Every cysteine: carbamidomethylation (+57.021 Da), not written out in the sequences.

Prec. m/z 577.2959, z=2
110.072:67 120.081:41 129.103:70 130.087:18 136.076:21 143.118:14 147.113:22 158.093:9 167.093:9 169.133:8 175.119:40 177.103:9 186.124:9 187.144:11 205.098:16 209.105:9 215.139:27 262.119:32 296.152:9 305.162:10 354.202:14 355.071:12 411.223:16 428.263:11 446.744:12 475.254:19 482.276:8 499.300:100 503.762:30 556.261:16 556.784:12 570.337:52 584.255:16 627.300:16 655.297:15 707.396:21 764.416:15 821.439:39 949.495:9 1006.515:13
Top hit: FGGAGGHAPGVAR (confidence 99%)
Calculated monoisotopic mass: 1152.5788 Da; Bond coverage: 9 of 12; Organism: Homo sapiens
Explained peaks: 110.07 -> immonium H; 120.08 -> immonium F; 158.09 -> y1-17; 175.12 -> y1; 177.10 -> a2; 205.10 -> b2; 209.11 -> internal-HA; 262.12 -> b3; 354.20 -> y7^2; 411.22 -> y9^2; 446.74 -> y10^2; 475.25 -> y11^2; 482.28 -> y5-17; 499.30 -> y5; 503.76 -> y12^2; 556.26 -> a7; 570.34 -> y6; 584.26 -> b7; 627.30 -> a8; 655.30 -> b8; 707.40 -> y7; 764.42 -> y8; 821.44 -> y9; 949.50 -> y11; 1006.52 -> y12

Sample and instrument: Organism: Homo sapiens. Conditions of this sample: material: liver tissue; method: LC-MS/MS, Q Exactive HF. Fragmented using HCD.